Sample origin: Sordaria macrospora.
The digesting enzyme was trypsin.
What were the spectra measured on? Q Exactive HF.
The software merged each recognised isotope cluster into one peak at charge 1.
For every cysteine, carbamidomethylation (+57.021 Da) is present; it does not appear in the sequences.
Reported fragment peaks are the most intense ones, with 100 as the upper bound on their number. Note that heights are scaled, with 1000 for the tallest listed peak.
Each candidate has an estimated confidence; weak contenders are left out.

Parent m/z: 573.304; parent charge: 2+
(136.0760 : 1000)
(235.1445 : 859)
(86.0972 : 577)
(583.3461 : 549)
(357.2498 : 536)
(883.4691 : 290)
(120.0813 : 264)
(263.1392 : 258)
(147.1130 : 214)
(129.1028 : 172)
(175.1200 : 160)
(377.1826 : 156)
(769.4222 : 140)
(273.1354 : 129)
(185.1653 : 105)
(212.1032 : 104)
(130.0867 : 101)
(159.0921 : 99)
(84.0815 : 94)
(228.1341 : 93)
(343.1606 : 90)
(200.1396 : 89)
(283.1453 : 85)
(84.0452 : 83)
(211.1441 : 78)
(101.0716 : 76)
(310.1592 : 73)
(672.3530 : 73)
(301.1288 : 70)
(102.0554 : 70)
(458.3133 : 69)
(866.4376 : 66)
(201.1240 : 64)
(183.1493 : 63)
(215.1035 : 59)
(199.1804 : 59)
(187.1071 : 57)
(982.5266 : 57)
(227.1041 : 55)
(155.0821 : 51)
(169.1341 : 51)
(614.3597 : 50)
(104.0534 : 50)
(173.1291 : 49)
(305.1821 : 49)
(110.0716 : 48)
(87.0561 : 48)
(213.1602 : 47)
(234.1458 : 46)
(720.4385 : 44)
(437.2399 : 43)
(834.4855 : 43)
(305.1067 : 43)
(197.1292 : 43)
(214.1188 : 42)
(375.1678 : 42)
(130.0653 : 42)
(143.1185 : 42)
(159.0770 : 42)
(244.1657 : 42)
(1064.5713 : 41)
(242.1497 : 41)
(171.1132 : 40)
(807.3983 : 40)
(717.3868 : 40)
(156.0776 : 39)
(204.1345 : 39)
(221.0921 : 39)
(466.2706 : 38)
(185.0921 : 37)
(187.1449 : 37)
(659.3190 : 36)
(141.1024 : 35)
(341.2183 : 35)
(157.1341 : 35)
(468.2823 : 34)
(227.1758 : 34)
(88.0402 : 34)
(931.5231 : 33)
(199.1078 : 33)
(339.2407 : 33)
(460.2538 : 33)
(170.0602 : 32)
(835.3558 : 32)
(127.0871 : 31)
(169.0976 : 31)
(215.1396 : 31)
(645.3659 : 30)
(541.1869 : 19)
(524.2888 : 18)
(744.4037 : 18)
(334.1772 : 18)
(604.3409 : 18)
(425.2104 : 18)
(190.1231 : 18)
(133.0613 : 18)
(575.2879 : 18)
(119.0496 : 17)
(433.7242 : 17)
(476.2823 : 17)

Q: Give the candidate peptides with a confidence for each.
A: YVNWPEPLK
Reliability: almost certain

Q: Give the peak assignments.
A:
136.08,immonium Y
235.14,a2
86.10,immonium L/I
583.35,y5
357.25,y3
883.47,y7
263.14,b2
147.11,y1
129.10,y1-18
377.18,b3
769.42,y6
273.14,internal-NW-28
130.09,y1-17
159.09,immonium W
84.08,immonium K-17
84.05,immonium E-18
211.14,internal-PL
301.13,internal-NW
102.06,immonium E
866.44,y7-17
183.15,internal-PL-28
227.10,internal-PE
87.06,immonium N
437.24,internal-PEPL
214.12,internal-VN
468.28,y4-18
199.11,internal-PE-28
339.24,y3-18
433.72,y7-17^2+

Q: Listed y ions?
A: y1, y3, y5, y6 and y7.

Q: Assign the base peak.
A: Ion immonium Y is the peak at m/z 136.0760: the immonium ion of tyrosine.